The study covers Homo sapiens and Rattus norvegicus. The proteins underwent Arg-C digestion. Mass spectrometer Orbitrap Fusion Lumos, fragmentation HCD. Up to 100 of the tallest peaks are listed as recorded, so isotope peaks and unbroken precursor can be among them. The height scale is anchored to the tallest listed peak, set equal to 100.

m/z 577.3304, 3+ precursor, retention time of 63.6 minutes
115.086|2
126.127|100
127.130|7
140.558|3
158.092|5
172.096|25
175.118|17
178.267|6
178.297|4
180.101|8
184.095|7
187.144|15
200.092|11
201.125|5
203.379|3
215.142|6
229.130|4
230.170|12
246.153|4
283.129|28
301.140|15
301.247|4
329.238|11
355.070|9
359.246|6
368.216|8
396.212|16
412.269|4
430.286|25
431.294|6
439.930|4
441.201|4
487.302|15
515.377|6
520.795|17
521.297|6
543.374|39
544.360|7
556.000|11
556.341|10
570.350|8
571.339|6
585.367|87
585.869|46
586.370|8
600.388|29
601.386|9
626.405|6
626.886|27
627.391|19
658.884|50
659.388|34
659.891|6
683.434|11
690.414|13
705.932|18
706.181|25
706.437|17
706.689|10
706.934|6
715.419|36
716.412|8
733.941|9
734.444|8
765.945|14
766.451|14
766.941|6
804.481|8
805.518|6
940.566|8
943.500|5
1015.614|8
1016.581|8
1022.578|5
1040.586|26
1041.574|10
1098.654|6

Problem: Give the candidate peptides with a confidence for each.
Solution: [TMT6plex]-VTIM[Oxidation]PK[Succinyl]DIQLAR - 0.90

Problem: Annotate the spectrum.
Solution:
| m/z | ion |
|---|---|
| 126.127 | reporter ion |
| 543.374 | b3 |
| 715.419 | y6 |
| 600.388 | y5 |
| 1040.586 | y8 |
| 430.286 | b2 |
| 175.118 | y1 |
| 520.795 | y8^2 |
| 487.302 | y4 |
| 690.414 | b4 |
| 230.170 | intact tag |
| 556.000 | precursor-CH4SO^3 |
| 329.238 | b1 |
| 601.386 | y5 M+1 |
| 127.130 | reporter ion |
| 521.297 | y8^2 M+1 |
| 359.246 | y3 |
| 515.377 | a3 |
| 571.339 | precursor-H2O^3 |
| 431.294 | b2 M+1 |
| 158.092 | y1-NH3 |
| 1022.578 | y8-H2O |
| 412.269 | b2-H2O |
| 441.201 | internal PK[Succinyl]D |
| 246.153 | y2 |
| 229.130 | y2-NH3 |
| 301.247 | a1 |